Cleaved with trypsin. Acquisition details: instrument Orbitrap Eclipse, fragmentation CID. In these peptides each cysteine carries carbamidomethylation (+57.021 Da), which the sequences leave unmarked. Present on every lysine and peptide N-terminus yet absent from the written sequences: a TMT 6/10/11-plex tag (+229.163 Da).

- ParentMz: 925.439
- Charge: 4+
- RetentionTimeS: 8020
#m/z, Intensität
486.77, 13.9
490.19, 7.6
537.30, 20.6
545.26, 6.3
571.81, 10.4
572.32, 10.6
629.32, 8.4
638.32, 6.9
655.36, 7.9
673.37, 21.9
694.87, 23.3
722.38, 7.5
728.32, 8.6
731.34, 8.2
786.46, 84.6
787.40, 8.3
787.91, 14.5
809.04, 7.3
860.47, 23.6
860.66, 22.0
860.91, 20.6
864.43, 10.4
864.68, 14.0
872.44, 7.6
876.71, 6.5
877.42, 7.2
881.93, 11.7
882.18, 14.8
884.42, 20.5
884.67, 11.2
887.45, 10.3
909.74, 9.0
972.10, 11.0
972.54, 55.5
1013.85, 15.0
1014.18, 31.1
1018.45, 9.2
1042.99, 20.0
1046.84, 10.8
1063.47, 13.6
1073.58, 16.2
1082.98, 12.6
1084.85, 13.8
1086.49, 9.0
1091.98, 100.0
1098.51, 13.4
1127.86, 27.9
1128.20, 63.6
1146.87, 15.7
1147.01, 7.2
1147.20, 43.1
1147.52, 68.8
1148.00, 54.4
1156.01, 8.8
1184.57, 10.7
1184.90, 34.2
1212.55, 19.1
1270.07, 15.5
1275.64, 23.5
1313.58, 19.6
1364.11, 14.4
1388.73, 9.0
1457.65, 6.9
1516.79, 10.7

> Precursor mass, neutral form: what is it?
Multiplying (m/z − 1.00728) by 4 gives a neutral mass of 3697.727 Da.

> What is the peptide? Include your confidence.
{"DNLTLWTSDLQGDQT[Phospho]EEKS[Phospho]KDEGLE": "confident"}

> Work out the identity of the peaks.
1086.49 is y7; 722.38 is y8++; 1063.47 is y13++; 1091.98 is y14++; 728.32 is y14+++; 1156.01 is y15++; 1212.55 is y16++; 1270.07 is y17++; 1313.58 is y18++; 1364.11 is y19++; 909.74 is y19+++; 673.37 is b4; 786.46 is b5; 972.54 is b6; 1073.58 is b7; 1275.64 is b9; 1388.73 is b10; 1516.79 is b11; 1084.85 is b21+++; 1127.86 is b22+++; 1146.87 is b23+++; 1184.57 is b24+++; 1042.99 is y14-H3PO4++; 1082.98 is y14-H2O++; 1147.01 is y15-H2O++; 655.36 is b4-H2O; 490.19 is int WTSD; 1128.20 is b22+++ 13C; 1147.20 is b23+++ 13C; 1184.90 is b24+++ 13C

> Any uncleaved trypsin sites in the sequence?
Yes, 2: after K18 and K20.

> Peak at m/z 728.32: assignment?
m/z 728.32 is y14+++: the last 14 residues (GDQTEEKSKDEGLE), charge 3+.

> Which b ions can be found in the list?
b4, b5, b6, b7, b9, b10, b11, b21, b22, b23 and b24.

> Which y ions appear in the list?
y7, y8, y13, y14, y15, y16, y17, y18 and y19.